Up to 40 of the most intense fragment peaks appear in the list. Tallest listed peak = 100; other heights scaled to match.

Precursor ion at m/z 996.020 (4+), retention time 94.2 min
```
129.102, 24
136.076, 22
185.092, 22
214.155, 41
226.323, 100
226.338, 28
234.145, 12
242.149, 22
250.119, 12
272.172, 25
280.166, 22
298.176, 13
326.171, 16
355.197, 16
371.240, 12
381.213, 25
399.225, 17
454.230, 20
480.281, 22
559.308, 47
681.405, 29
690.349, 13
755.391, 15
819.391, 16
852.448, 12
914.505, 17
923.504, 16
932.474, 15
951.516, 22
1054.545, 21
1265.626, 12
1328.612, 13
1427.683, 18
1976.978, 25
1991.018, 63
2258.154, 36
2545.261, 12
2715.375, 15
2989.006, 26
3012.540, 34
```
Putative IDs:
* QITEPSITVPSIGLSAEPLAPKDQKDWFIEMPVESK	very likely
PTMs: none | Theoretical neutral mass: 3980.0493 Da | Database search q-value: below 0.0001 | Organism: Rattus norvegicus | Precursor neutral mass: 3980.051 Da | Order not shown by the fragments: Q1-I2, T3-V9, P10-I12, G13-L14, S15-E17, P18-A20, P21-D26, W27-F28, P32-E34, S35-K36
Peak annotations: y1-H2O at 129.102, a2 at 214.155, y2 at 234.145, b2 at 242.149, int. PSI-H2O at 280.166, int. PSI at 298.176, b3-NH3 at 326.171, int. PSIG at 355.197, int. PSIT at 399.225, b4-H2O at 454.230, y5 at 559.308, y6 at 690.349, y7 at 819.391, b8-H2O at 852.448, y8 at 932.474, b9-H2O at 951.516, y10 at 1265.626, y16 at 1976.978, y19 at 2258.154, y22 at 2545.261, y24 at 2715.375, y27 at 3012.540

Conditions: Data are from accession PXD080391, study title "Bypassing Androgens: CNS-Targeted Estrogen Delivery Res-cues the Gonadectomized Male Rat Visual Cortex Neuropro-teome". This one is from Rattus norvegicus. Experimental condition: strain: Brown Norway; material: visual cortex; treatment: orchiectomy. The protease used was trypsin. Acquisition was done on Orbitrap Exploris 480.